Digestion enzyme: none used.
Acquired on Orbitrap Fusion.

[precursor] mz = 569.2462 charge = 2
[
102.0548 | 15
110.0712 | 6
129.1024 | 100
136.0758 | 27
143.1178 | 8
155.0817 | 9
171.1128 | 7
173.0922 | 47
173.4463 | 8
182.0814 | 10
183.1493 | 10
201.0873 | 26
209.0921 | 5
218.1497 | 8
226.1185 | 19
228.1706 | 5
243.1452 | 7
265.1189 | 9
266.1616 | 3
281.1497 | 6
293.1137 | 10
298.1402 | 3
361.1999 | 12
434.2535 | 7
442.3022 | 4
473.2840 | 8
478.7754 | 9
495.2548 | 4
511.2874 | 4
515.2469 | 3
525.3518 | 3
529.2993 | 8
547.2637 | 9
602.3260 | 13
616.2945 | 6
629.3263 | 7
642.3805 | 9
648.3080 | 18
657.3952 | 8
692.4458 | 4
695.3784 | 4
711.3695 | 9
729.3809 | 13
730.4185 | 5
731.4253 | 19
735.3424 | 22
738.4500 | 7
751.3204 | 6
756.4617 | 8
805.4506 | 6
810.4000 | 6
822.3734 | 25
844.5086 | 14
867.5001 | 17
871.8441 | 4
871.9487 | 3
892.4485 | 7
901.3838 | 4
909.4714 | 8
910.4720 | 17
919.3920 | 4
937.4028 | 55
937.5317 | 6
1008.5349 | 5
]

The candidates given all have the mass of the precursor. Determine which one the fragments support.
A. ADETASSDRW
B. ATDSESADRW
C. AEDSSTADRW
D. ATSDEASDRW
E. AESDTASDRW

Option C. Compare the matched b and y ions: 2 for A, 3 for B, 7 for C, 2 for D and 4 for E.

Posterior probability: 99%
Labelled peaks: y2 = 361.20; y4 = 547.26; y5 = 648.31; y6 = 735.34; y7 = 822.37; y8 = 937.40; b2 = 201.09; y8-H2O = 919.39; a2 = 173.09; imm(E) = 102.05
Further peaks fit a co-eluting peptide: KVVDSLYNKA/2 at m/z 568.82, with y2 = 218.15; b2 = 228.17; y4 = 495.25; b5 = 529.30; b6 = 642.38; y6 = 695.38; b7 = 805.45; y7 = 810.40; y8 = 909.47; y9 = 1008.53